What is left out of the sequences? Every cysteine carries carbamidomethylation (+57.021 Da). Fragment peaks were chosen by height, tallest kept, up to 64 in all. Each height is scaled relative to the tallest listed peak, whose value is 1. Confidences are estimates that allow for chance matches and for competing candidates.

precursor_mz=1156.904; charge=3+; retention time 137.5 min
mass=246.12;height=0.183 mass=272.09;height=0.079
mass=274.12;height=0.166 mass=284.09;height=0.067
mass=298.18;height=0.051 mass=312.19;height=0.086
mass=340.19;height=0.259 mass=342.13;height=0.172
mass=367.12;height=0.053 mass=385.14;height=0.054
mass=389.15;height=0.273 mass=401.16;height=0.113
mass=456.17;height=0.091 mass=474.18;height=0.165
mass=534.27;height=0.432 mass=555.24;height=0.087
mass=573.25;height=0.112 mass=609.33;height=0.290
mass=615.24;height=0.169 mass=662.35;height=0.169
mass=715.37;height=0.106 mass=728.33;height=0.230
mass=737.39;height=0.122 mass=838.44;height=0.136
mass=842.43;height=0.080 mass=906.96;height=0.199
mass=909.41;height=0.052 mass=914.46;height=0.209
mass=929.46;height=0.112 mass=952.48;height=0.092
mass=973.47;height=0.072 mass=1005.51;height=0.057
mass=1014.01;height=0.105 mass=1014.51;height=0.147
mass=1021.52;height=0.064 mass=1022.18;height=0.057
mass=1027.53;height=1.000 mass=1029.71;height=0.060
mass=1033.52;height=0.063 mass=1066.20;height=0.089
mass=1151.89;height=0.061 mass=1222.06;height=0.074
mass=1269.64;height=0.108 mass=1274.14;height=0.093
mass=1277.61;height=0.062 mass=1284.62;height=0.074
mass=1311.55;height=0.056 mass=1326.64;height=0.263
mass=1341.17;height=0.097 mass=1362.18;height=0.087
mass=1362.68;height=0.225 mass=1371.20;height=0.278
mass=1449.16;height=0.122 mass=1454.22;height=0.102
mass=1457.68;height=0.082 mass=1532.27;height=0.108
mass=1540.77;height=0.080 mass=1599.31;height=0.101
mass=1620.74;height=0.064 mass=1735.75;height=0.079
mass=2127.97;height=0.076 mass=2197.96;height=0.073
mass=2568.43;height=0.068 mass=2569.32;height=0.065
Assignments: 534.27 y(4), 973.47 y(9), 662.35 y(12)++, 842.43 y(15)++, 906.96 y(16)++, 1014.01 y(18)++, 1371.20 y(24)++, 1540.77 y(27)++, 1027.53 y(27)+++, 274.12 b(2), 389.15 b(3), 615.24 b(5), 728.33 b(6), 1005.51 y(18)-NH3++, 1362.18 y(24)-H2O++, 1362.68 y(24)-NH3++, 1532.27 y(27)-NH3++, 2127.97 b(18)-H2O, 246.12 a(2), 340.19 PEI internal, 342.13 DPE internal, 715.37 PLFLED internal, 1014.51 y(18)++ iso1
Potential peptides:
1. SWDPEIPLFLEDVDEFGRPPRPVAGDMVER, probability 90%
PTMs: none | Formula: C156H234N40O48S | Calculated mass: 3467.6820 Da | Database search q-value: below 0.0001 | Taxon: Leishmania tarentolae | Measured neutral mass: 3467.690 Da | Order not fixed by the main ion series: S1-W2, P4-E5, P7-D12, V13-D14, F16-R18, P19-R21, P22-D26, M27-R30
Looks chimeric with: VEGDTAPLSASPFAYVEDYMGSNMVTGAPEHVK/3 at m/z 1157.20, with 401.16 b(4), 573.25 b(6), 609.33 y(5), 737.39 y(7), 838.44 y(8), 1326.64 y(13), 1457.68 y(14), 1620.74 y(15)

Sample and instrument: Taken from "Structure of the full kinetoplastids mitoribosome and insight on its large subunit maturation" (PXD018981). Species in the dataset: Leishmania tarentolae and Trypanosoma cruzi cruzi. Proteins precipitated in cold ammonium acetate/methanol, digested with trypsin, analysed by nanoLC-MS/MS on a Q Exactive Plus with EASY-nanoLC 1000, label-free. Proteolytic enzyme: trypsin.